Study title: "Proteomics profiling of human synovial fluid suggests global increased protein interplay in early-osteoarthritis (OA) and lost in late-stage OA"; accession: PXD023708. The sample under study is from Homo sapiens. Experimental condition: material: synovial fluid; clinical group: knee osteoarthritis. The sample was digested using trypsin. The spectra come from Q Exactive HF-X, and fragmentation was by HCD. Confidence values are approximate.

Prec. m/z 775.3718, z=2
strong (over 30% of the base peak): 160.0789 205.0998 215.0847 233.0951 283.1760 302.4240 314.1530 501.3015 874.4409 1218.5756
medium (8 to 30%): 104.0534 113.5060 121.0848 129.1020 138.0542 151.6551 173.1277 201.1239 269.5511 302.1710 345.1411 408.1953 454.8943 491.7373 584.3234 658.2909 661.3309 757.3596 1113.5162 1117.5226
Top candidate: MTVTDQVNC(+57.02)PK(+57.02)LS
Probability: 70%
Alternatives: anything else [30%]
Measured neutral mass: 1548.729 Da
Identified fragments: M immonium at 104.0534, y2-18 at 201.1239, a2 at 205.0998, b2-18 at 215.0847, b2 at 233.0951, internal PK(+57.02) at 283.1760, internal TVT at 302.1710, b3-18 at 314.1530, internal TDQ at 345.1411, y4 at 501.3015, y5 at 661.3309, b7-18 at 757.3596, y7 at 874.4409, y9 at 1117.5226, y10 at 1218.5756